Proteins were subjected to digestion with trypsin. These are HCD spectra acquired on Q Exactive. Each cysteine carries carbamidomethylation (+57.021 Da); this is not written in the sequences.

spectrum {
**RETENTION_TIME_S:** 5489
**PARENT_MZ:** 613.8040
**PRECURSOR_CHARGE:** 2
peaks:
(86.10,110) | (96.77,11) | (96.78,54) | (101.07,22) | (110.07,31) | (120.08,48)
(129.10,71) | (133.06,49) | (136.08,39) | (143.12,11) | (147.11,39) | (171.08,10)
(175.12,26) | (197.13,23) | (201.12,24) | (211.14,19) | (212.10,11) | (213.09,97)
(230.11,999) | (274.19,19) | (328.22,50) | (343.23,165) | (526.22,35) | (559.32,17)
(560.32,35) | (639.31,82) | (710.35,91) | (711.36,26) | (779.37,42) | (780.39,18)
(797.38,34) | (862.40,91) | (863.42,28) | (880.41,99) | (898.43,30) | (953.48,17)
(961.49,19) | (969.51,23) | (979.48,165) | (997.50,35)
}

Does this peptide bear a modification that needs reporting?
No, nothing to report.

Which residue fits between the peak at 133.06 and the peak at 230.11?
The spacing of 97.05 matches proline (P), whose residue mass is 97.05.

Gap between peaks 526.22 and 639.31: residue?
Gap of 113.09 observed, consistent with residue mass 113.08 for leucine or isoleucine (L/I).

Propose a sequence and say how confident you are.
  SVDSHLASTVPN, probability 0.99

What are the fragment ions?
L/I immonium 86.10
H immonium 110.07
y1 133.06
internal VP 197.13
internal TV 201.12
y2-H2O 212.10
y2-NH3 213.09
y2 230.11
b5 526.22
b6 639.31
b7 710.35
b8-H2O 779.37
b8 797.38
b9-H2O 880.41
b10-H2O 979.48
b10 997.50

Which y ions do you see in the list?
y1 and y2.

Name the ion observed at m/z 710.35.
m/z 710.35 is b7: the first 7 residues (SVDSHLA), charge 1+.

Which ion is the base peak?
What appears at m/z 230.11 is y2, namely the last 2 residues (PN), charge 1+.

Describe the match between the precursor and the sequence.
Calculated m/z 613.8042 implies an error of -0.4 ppm.